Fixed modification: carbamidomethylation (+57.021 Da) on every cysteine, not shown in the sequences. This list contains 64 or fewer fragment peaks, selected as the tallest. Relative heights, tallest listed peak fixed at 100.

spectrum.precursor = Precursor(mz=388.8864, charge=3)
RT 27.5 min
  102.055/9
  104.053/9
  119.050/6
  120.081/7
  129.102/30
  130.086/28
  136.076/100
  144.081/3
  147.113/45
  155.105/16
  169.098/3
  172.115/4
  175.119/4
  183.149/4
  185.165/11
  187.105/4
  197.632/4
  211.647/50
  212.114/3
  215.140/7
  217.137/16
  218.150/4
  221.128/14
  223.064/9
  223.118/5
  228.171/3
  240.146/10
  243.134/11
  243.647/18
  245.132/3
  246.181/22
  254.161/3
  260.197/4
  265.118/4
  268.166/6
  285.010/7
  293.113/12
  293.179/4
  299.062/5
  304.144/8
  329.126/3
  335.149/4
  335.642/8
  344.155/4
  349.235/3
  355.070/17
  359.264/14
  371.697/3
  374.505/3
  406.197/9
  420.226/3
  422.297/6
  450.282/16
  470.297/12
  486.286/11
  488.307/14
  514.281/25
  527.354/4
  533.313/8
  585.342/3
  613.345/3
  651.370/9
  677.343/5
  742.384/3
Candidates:
- M[+15.9949]RPLYELVK [high]
Modified residues: oxidation on M1
Monoisotopic mass: 1163.6373 Da
Mass error: +0.1 ppm
Neutral mass: 1163.637 Da
Residues whose order the peaks leave open: M1-R2, P3-L4
Explained peaks:
| m/z | ion |
|---|---|
| 102.06 | E immonium |
| 104.05 | M immonium |
| 129.10 | y1-H2O |
| 130.09 | y1-NH3 |
| 136.08 | Y immonium |
| 147.11 | y1 |
| 215.14 | int EL-CO |
| 228.17 | y2-H2O |
| 240.15 | b2-CH4SO |
| 243.13 | int EL |
| 246.18 | y2 |
| 254.16 | int RP |
| 265.12 | int YE-CO |
| 293.11 | int YE |
| 304.14 | b2 |
| 359.26 | y3 |
| 406.20 | int LYE |
| 450.28 | b4-CH4SO |
| 470.30 | y4-H2O |
| 486.29 | a4 |
| 488.31 | y4 |
| 514.28 | b4 |
| 613.35 | b5-CH4SO |
| 651.37 | y5 |
| 677.34 | b5 |
| 742.38 | b6-CH4SO |

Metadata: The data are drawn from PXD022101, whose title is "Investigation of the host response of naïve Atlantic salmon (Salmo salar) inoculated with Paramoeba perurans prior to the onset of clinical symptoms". The analysed material came from Salmo salar. Conditions of this sample: material: blood serum. Cleaved with trypsin. Acquired on Q Exactive with HCD.